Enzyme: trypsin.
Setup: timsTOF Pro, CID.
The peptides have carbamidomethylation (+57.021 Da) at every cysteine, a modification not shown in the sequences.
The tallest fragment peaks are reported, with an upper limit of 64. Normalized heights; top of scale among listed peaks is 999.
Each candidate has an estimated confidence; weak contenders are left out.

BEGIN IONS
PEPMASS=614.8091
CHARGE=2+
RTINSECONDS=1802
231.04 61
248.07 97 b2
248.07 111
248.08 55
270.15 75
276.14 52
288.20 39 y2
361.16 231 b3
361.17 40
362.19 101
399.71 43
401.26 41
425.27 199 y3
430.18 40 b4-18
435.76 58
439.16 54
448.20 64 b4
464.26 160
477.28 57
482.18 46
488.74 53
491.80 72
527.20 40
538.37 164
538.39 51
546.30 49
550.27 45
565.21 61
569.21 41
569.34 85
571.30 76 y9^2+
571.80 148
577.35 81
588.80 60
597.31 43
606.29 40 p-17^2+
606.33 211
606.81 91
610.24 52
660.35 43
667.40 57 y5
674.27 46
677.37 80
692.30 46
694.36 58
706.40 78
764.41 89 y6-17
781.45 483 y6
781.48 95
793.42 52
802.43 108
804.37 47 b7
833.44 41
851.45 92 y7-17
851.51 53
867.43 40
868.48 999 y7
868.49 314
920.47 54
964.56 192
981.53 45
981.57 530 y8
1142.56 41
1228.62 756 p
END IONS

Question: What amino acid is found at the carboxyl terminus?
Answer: R, arginine.

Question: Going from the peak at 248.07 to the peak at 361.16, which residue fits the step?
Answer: Difference 113.09, in line with leucine or isoleucine (L/I) (residue mass 113.08).

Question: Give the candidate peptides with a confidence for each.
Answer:
1. SCLSNELHLR | near certain, 99%

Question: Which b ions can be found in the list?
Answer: b2, b3, b4 and b7.